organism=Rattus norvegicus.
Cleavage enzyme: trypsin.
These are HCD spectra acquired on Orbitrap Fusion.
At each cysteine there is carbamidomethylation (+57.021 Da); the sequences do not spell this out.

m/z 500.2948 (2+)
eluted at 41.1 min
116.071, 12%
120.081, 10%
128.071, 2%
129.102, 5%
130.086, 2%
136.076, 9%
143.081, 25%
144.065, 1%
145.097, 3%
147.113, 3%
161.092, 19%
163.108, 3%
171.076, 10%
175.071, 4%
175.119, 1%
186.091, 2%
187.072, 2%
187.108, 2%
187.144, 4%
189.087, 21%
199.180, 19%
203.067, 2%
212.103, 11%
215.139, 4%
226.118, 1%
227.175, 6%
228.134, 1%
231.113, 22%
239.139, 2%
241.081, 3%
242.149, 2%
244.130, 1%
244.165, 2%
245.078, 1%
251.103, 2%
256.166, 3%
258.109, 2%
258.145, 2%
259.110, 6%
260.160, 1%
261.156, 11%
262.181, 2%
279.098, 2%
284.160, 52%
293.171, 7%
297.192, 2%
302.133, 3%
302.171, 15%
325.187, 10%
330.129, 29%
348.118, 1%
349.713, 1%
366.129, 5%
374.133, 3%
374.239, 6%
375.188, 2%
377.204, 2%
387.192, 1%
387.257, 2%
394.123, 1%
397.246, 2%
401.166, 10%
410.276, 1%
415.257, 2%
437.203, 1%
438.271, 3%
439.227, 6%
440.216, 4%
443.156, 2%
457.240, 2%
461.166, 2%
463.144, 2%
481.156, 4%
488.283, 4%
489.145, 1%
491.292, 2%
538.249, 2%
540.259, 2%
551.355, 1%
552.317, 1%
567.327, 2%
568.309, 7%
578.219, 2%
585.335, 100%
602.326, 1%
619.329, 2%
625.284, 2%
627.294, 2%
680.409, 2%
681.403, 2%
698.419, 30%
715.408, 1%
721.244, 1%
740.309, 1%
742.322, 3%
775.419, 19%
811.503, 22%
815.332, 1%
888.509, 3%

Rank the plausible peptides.
STLLPNINK
How sure: 0.99

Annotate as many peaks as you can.
129.10 (y_1-18), 130.09 (y_1-17), 147.11 (y_1), 161.09 (a_2), 171.08 (b_2-18), 187.14 (internal TL-28), 189.09 (b_2), 199.18 (internal LL-28), 212.10 (internal PN), 215.14 (internal TL), 227.18 (internal LL), 228.13 (internal NI), 244.13 (y_2-17), 261.16 (y_2), 284.16 (b_3-18), 293.17 (y_5(2+)), 302.17 (b_3), 325.19 (internal LPN), 349.71 (y_6(2+)), 374.24 (y_3), 387.26 (a_4), 397.25 (b_4-18), 415.26 (b_4), 438.27 (internal LLPN), 439.23 (internal PNIN), 488.28 (y_4), 491.29 (parent-18(2+)), 568.31 (y_5-17), 585.34 (y_5), 698.42 (y_6), 811.50 (y_7)

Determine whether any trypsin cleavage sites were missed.
No missed cleavages.

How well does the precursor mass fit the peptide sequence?
Calc. m/z 500.2953, error -1.0 ppm.

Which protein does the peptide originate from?
Ectonucleotide pyrophosphatase/phosphodiesterase family member 3 (Enpp3, P97675), residues 179 to 187.